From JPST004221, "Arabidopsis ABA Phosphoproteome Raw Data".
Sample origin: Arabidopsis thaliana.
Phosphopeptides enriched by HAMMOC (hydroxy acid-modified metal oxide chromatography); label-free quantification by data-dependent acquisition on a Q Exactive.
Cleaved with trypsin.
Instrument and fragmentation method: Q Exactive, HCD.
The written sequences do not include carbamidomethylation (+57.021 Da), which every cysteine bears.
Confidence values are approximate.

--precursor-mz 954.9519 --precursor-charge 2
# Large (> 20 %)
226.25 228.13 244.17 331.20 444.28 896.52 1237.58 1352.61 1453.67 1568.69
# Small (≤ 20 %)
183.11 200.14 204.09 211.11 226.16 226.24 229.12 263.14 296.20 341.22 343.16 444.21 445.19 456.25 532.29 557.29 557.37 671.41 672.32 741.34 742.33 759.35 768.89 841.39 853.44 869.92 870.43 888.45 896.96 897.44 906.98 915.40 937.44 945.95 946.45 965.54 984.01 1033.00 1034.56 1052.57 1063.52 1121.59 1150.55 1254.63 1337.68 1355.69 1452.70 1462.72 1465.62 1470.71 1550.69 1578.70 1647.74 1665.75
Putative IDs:
  LNIDTDSSS(+79.97)PQNIISPK (prob. 98%)
Modified residues: phosphorylation on S9; Chemical formula: C77H130N21O33P; Matched intensity: 79%; Residues whose order the peaks leave open: L1-N2, P10-Q11, P16-K17
Annotated peaks: 200.14 (a2), 211.11 (b2-NH3), 226.16 (y2-H2O), 228.13 (b2), 229.12 (internal ID), 244.17 (y2), 331.20 (y3), 341.22 (b3), 343.16 (internal NID), 444.21 (internal NIDT), 444.28 (y4), 456.25 (b4), 557.29 (b5), 557.37 (y5), 671.41 (y6), 672.32 (b6), 741.34 (b7-H2O), 742.33 (b7-NH3), 759.35 (b7), 841.39 (y15^2), 896.52 (y8), 915.40 (b9-H3PO4), 945.95 (prec-H2O^2), 946.45 (prec-NH3^2), 965.54 (y9-H3PO4), 1052.57 (y10-H3PO4), 1063.52 (y9), 1150.55 (y10), 1237.58 (y11), 1254.63 (y12-H3PO4), 1352.61 (y12), 1355.69 (y13-H3PO4), 1453.67 (y13), 1465.62 (b13), 1470.71 (y14-H3PO4), 1568.69 (y14), 1578.70 (b14), 1647.74 (b15-H2O), 1665.75 (b15)